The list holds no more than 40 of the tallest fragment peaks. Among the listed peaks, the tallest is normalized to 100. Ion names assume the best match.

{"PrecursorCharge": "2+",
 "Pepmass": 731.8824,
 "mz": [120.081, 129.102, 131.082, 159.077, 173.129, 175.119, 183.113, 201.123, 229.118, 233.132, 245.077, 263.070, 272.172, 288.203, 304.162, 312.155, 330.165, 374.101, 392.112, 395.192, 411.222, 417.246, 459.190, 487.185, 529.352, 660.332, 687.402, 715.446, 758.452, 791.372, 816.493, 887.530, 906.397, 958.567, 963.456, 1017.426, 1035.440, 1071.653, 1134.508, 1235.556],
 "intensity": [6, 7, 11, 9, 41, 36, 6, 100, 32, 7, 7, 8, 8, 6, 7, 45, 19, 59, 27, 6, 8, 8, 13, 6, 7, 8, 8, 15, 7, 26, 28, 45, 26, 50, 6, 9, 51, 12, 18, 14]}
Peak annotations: [(175.119, "y_1"), (288.203, "y_2"), (715.446, "y_6"), (816.493, "y_7"), (887.530, "y_8"), (958.567, "y_9"), (1071.653, "y_10"), (245.077, "b_2"), (392.112, "b_3"), (374.101, "b_3-H2O"), (487.185, "b_4-H2O")]
Candidate: EDM[Oxidation]IAATSVLQIR (confident)
Chemical formula: C61H107N17O22S
Calculated mass: 1461.7497 Da
Precursor error: +0.4 ppm
Backbone bonds with an ion: 8 of 12
Precursor neutral mass: 1461.750 Da

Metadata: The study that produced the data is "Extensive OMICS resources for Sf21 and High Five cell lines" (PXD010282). Organisms in this study: Spodoptera frugiperda and Trichoplusia ni. Enzymatic digestion was performed using trypsin. These are deconvoluted peaks, so an ion of higher charge, the precursor included, can appear at its 1+ m/z.